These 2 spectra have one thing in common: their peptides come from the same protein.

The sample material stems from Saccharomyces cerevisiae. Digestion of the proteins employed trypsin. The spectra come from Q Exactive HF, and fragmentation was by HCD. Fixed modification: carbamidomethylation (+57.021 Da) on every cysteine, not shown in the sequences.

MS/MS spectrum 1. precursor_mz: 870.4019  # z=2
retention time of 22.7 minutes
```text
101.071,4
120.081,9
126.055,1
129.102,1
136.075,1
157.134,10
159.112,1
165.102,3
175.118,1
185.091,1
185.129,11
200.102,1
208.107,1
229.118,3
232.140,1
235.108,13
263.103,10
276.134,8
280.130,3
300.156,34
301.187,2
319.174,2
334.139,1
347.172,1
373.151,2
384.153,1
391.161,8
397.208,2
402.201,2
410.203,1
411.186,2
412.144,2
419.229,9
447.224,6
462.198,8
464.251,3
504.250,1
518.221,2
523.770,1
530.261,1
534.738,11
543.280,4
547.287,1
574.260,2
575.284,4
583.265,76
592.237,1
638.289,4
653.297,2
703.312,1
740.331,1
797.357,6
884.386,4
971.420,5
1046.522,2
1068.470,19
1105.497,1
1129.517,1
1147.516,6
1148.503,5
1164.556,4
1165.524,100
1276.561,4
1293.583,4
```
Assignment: ALDFQPPSSGSGNYSGR (0.99)
Peak identities: 175.118 [y1]; 232.140 [y2]; 319.174 [y3]; 653.297 [y6]; 740.331 [y7]; 797.357 [y8]; 884.386 [y9]; 971.420 [y10]; 1068.470 [y11]; 534.738 [y11^2]; 1165.524 [y12]; 583.265 [y12^2]; 1293.583 [y13]; 185.129 [b2]; 300.156 [b3]; 447.224 [b4]; 575.284 [b5]; 1147.516 [y12-H2O]; 1148.503 [y12-NH3]; 574.260 [y12-H2O^2]; 1276.561 [y13-NH3]; 638.289 [y13-H2O^2]; 157.134 [a2]; 419.229 [a4]; 547.287 [a5]; 185.091 [PS internal]; 229.118 [LD internal]; 235.108 [DF-CO internal]; 263.103 [DF internal]; 276.134 [FQ internal]; 391.161 [DFQ internal]; 410.203 [QPPS internal]; 101.071 [imm Q]; 120.081 [imm F]; 136.075 [imm Y]

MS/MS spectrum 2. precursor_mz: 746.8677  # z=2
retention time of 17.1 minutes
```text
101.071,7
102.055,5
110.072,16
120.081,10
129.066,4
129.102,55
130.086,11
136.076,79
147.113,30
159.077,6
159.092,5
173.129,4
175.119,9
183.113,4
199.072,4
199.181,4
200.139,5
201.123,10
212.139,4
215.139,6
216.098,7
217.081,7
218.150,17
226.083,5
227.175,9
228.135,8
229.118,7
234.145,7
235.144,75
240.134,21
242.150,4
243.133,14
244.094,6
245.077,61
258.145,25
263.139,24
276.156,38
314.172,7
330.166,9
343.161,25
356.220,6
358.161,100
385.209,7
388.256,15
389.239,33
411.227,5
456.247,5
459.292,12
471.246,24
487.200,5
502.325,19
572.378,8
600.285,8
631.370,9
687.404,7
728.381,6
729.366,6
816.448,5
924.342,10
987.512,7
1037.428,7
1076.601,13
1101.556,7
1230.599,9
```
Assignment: YVENGNEDLAGIAK (0.99)
Peak identities: 147.113 [y1]; 218.150 [y2]; 388.256 [y4]; 459.292 [y5]; 572.378 [y6]; 687.404 [y7]; 816.448 [y8]; 987.512 [y10]; 1101.556 [y11]; 1230.599 [y12]; 263.139 [b2]; 129.102 [y1-H2O]; 130.086 [y1-NH3]; 200.139 [y2-H2O]; 201.123 [y2-NH3]; 235.144 [a2]; 242.150 [LAG internal]; 343.161 [VEN internal]; 358.161 [EDL internal]; 102.055 [imm E]; 136.076 [imm Y]

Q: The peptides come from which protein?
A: Transketolase 1 (TKL1, P23254).

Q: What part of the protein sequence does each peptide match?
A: YVENGNEDLAGIAK (216-229), ALDFQPPSSGSGNYSGR (394-410).

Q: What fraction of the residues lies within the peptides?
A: Residue count: 31 covered of 680 total (5%).